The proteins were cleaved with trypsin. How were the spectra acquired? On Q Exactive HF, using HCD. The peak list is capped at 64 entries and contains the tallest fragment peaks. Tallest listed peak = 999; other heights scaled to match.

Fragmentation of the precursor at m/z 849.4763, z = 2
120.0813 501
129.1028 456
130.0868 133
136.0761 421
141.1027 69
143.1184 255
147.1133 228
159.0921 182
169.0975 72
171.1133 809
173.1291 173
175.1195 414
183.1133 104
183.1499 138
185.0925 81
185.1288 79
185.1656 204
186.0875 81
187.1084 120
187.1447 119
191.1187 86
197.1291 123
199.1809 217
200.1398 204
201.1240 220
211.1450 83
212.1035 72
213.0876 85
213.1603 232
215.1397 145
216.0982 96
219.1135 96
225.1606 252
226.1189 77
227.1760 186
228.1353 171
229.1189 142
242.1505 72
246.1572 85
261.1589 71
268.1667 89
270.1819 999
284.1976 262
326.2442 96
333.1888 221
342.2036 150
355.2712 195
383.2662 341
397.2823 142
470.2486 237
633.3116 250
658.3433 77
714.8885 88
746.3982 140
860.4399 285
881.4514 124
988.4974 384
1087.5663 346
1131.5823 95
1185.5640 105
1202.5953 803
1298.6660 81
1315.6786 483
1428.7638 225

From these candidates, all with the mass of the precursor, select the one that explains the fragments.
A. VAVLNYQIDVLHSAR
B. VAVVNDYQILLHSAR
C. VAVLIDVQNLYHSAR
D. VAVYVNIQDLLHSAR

Option: C; peptide: VAVLIDVQNLYHSAR. The counts of b and y ions that match are 11 for A, 8 for B, 17 for C and 8 for D.

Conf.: confident, 99%
Identified fragments: 136.08 is immonium Y; 143.12 is a2; 171.11 is b2; 175.12 is y1; 185.17 is int. VL-CO; 199.18 is int. LI-CO; 200.14 is int. VQ-CO; 201.12 is int. ID-CO; 213.16 is int. VL; 227.18 is int. LI; 228.14 is int. VQ; 229.12 is int. ID; 246.16 is y2; 270.18 is b3; 284.20 is int. AVL; 326.24 is int. VLI; 333.19 is y3; 342.20 is int. LID; 355.27 is a4; 383.27 is b4; 397.28 is int. AVLI; 470.25 is y4; 633.31 is y5; 658.34 is y11²⁺; 714.89 is y12²⁺; 746.40 is y6; 860.44 is y7; 988.50 is y8; 1087.57 is y9; 1185.56 is y10-NH3; 1202.60 is y10; 1315.68 is y11; 1428.76 is y12